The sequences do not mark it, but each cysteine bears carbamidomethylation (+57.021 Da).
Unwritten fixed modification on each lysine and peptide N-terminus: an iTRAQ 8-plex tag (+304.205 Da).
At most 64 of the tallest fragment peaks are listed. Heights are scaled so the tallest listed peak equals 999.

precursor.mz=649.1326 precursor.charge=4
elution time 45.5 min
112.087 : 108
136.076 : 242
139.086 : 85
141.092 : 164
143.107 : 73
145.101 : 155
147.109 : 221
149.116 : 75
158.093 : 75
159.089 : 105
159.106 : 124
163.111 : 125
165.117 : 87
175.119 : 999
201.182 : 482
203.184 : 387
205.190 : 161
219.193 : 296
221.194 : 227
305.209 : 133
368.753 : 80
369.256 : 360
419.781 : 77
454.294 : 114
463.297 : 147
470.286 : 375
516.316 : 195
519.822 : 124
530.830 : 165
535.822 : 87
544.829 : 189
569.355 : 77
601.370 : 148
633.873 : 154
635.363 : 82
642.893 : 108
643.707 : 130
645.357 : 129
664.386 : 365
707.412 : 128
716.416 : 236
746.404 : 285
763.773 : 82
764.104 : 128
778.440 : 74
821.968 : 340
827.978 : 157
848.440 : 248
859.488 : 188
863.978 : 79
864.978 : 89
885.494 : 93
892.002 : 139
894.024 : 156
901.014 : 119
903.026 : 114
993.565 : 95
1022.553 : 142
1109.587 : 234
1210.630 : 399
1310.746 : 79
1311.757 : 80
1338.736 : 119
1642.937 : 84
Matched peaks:
ion	m/z
y1	175.119
b3^2+	470.286
y10^2+	664.386
y6	848.440
imm. Y	136.076
y13^2+	827.978
b6^2+	633.873
b4^2+	519.822
imm. R-NH3	112.087
imm. W	159.089
y14^2+	885.494
y10-NH3 13C	1311.757
y10-NH3	1310.746
b5^2+	569.355
y1-NH3	158.093
y12^2+	778.440
Suggested sequence: SKDVVEPLLRPQWYVR 90%
Mods: only the fixed ones | Elemental formula: C106[13C]14H193N31[15N]2O30 | Monoisotopic mass: 2592.5002 Da | Cleavages seen: 7 of 15 | Residues the ladder does not order: S1-K2, P7-R10, P11-V15

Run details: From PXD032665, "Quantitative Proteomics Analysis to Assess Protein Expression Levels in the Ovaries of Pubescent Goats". Species: Capra hircus. Sample details: strain: Anhui white goat; material: ovary; itraq mix: prepubertal and pubertal ovaries. The digesting enzyme was trypsin. MS/MS acquired on Q Exactive HF.